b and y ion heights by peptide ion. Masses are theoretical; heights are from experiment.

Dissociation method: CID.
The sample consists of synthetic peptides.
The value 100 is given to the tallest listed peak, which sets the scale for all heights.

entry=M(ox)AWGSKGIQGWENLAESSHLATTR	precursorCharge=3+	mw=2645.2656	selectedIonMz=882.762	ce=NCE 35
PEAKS
349.701 : 5.0 y6^2+
377.214 : 10.0 y3
405.159 : 15.0 b3
424.210 : 10.0 b8^2+
436.733 : 5.0 y8^2+
448.251 : 30.0 y4
462.181 : 10.0 b4
488.239 : 5.0 b9^2+
501.254 : 10.0 y9^2+
536.773 : 25.0 y10^2+
549.213 : 5.0 b5
561.336 : 35.0 y5
593.315 : 10.0 y11^2+
609.790 : 10.0 b11^2+
650.336 : 15.0 y12^2+
674.311 : 20.0 b12^2+
677.308 : 20.0 b6
698.394 : 40.0 y6
714.857 : 30.0 y13^2+
731.333 : 25.0 b13^2+
734.329 : 15.0 b7
785.426 : 35.0 y7
787.875 : 35.0 b14^2+
807.897 : 40.0 y14^2+
823.393 : 25.0 b15^2+
836.408 : 55.0 y15^2+
847.413 : 70.0 b8
872.458 : 95.0 y8
900.437 : 15.0 y16^2+
931.431 : 15.0 b17^2+
974.947 : 10.0 b18^2+
975.472 : 30.0 b9
985.490 : 75.0 y18^2+
1001.501 : 85.0 y9
1032.493 : 20.0 b10
1043.476 : 25.0 b19^2+
1049.537 : 40.0 y19^2+
1072.538 : 100.0 y10
1093.053 : 20.0 y20^2+
1100.018 : 10.0 b20^2+
1121.564 : 75.0 y21^2+
1135.537 : 30.0 b21^2+
1185.622 : 25.0 y11
1214.604 : 25.0 y22^2+
1218.572 : 20.0 b11
1236.584 : 10.0 b23^2+
1250.122 : 10.0 y23^2+
1299.665 : 20.0 y12
1428.708 : 10.0 y13
1461.658 : 5.0 b13
//

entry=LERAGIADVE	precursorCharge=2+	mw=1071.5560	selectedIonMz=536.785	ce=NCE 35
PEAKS
243.134 : 3.0 b2
247.129 : 18.2 y2
320.692 : 3.0 b6^2+
362.156 : 6.1 y3
399.235 : 15.1 b3
413.725 : 21.2 b8^2+
433.193 : 12.1 y4
463.259 : 100.0 b9^2+
470.272 : 6.1 b4
480.243 : 6.1 y9^2+
527.294 : 24.2 b5
603.298 : 6.1 y6
640.378 : 30.3 b6
674.336 : 9.1 y7
711.415 : 30.3 b7
826.442 : 60.6 b8
830.437 : 9.1 y8
925.510 : 51.5 b9
//

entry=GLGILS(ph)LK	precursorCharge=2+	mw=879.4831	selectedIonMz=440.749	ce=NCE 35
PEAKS
147.113 : 9.0 y1
171.113 : 29.0 b2
228.134 : 11.0 b3
260.197 : 14.0 y2
270.643 : 3.0 y4^2+
327.185 : 5.0 y5^2+
341.218 : 38.0 b4
355.696 : 27.0 y6^2+
412.238 : 43.0 y7^2+
427.195 : 35.0 y3
454.302 : 12.0 b5
540.279 : 70.0 y4
621.301 : 19.0 b6
653.363 : 9.0 y5
710.385 : 100.0 y6
734.385 : 11.0 b7
//